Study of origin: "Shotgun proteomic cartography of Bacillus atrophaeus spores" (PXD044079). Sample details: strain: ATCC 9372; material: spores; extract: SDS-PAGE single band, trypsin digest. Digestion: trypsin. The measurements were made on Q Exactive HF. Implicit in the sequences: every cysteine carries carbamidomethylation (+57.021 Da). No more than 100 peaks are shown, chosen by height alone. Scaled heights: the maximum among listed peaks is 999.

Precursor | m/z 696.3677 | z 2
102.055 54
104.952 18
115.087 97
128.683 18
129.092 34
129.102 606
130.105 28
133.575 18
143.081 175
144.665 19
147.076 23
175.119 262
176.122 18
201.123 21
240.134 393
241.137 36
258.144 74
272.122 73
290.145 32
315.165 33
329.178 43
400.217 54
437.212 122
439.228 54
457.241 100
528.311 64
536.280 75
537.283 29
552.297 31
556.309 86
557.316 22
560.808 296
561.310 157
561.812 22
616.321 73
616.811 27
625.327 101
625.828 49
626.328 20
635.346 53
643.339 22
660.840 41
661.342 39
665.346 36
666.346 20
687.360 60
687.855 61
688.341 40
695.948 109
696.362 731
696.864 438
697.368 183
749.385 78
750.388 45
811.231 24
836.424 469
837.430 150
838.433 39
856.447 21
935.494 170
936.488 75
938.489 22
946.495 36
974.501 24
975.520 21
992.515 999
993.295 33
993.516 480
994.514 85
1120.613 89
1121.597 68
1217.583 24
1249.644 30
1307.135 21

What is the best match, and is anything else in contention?
AAEKGVSNVVFDR
Posterior probability: 99%
Could also be: none found

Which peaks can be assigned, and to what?
102.06  imm. E
115.09  a2
143.08  b2
175.12  y1
176.12  y1 M+1
240.13  int EK-18
241.14  int EK-18 M+1
258.14  int EK
272.12  b3
290.15  y2
315.17  int EKG
329.18  int AEK
400.22  b4
437.21  y3
439.23  b5-18
457.24  b5
528.31  a6
536.28  y4
537.28  y4 M+1
552.30  y10-17(2+)
556.31  b6
557.32  b6 M+1
560.81  y10(2+)
561.31  y10(2+) M+1
561.81  y10(2+) M+2
616.32  y11-18(2+)
616.81  y11-17(2+)
625.33  y11(2+)
625.83  y11(2+) M+1
626.33  y11(2+) M+2
635.35  y5
643.34  b7
660.84  y12(2+)
661.34  y12(2+) M+1
687.36  prec-18(2+)
687.86  prec-17(2+)
696.36  prec(2+)
696.86  prec(2+) M+1
697.37  prec(2+) M+2
749.39  y6
750.39  y6 M+1
836.42  y7
837.43  y7 M+1
838.43  y7 M+2
856.45  b9
935.49  y8
938.49  b10-17
974.50  y9-18
992.52  y9
993.52  y9 M+1
994.51  y9 M+2
1120.61  y10
1249.64  y11

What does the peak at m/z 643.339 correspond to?
Peak at m/z 643.339, assigned b7: the first 7 residues (AAEKGVS), charge 1+.

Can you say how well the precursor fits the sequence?
Theoretical m/z 696.3675; mass error +0.3 ppm.

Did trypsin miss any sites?
No cut occurred after K4, so the count is 1.

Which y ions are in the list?
y1, y2, y3, y4, y5, y6, y7, y8, y9, y10, y11 and y12.